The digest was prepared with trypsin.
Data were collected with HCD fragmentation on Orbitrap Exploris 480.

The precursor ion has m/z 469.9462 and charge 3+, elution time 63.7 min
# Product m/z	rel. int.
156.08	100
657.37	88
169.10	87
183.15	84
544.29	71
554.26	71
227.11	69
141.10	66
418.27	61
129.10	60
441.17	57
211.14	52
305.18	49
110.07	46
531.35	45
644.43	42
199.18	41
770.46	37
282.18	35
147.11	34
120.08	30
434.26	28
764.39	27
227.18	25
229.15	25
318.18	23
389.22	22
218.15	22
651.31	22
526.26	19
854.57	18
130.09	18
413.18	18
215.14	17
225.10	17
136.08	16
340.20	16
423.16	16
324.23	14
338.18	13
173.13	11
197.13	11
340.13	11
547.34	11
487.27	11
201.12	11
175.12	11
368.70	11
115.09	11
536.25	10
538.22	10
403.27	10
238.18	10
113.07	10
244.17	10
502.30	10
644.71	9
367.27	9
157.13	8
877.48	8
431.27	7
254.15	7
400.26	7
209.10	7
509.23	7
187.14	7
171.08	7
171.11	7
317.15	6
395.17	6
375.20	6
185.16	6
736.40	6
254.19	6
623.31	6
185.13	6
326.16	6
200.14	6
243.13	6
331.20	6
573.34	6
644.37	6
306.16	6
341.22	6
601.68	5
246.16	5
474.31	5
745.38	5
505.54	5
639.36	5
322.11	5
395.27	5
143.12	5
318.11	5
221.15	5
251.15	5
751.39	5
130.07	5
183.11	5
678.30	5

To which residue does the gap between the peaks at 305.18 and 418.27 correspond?
That is a gap of 113.09, so it matches leucine or isoleucine (L/I) (residue mass 113.08).

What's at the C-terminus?
Lysine, i.e. K.

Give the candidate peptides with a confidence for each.
TDSHIPILILSAK (0.99)

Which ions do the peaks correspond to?
110.07 [imm. H], 129.10 [y1-H2O+], 130.09 [y1-NH3+], 147.11 [y1+], 200.14 [y2-H2O+], 201.12 [y2-NH3+], 218.15 [y2+], 305.18 [y3+], 317.15 [b6-H2O++], 322.11 [int DSH-H2O], 324.23 [int IPI], 326.16 [b6++], 338.18 [int SHI], 340.13 [int DSH], 400.26 [y4-H2O+], 413.18 [a4+], 418.27 [y4+], 423.16 [b4-H2O+], 441.17 [b4+], 526.26 [a5+], 531.35 [y5+], 536.25 [b5-H2O+], 554.26 [b5+], 623.31 [a6+], 644.43 [y6+], 651.31 [b6+], 736.40 [a7+], 764.39 [b7+], 854.57 [y8+], 877.48 [b8+]

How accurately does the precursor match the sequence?
The theoretical m/z is 469.9450, which gives an error of +2.5 ppm.